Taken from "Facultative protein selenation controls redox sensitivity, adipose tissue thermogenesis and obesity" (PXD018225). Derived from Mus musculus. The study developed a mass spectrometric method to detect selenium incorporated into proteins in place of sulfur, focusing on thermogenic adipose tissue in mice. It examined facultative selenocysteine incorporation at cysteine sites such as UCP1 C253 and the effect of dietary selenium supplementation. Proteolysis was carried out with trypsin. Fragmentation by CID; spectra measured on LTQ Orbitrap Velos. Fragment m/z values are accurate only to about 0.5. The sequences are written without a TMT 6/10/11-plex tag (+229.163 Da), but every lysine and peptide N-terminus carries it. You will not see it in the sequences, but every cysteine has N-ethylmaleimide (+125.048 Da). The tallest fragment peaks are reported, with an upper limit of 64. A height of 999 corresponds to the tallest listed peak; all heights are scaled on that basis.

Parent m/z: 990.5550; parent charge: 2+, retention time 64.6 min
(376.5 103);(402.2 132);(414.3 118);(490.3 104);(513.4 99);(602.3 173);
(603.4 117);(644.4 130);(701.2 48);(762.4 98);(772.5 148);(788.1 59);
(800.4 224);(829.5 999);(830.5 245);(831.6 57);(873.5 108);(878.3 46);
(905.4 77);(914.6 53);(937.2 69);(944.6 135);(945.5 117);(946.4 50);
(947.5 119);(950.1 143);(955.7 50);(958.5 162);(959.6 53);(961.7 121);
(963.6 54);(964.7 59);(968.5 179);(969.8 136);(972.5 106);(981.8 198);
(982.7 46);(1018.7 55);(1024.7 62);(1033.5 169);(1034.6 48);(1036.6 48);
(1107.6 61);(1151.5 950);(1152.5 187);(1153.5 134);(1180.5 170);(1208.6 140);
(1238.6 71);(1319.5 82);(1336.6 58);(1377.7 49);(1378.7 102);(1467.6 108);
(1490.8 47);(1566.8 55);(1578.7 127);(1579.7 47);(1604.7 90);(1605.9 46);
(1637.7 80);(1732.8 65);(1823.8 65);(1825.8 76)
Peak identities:
376.5 y1
490.3 y2
603.4 y3
829.5 y5
944.6 y6
1107.6 y7
1208.6 y8
1336.6 y9
1467.6 y10
1566.8 y11
414.3 b2
513.4 b3
644.4 b4
772.5 b5
873.5 b6
1036.6 b7
1151.5 b8
1377.7 b10
1490.8 b11
1604.7 b12
1018.7 b7-18
981.8 parent-18(2+)
830.5 y5 M+1
1152.5 b8 M+1
1605.9 b12 M+1
Hits:
#1 LAVMQTYDPEINK - confident
Calculated monoisotopic mass: 1979.0803 Da; Precursor error: +7.6 ppm; Share of listed intensity explained: 54%; Protein: E3 ubiquitin-protein ligase TRIM13 (Trim13, Q9CYB0); Location: 209-221; Measured neutral mass: 1979.095 Da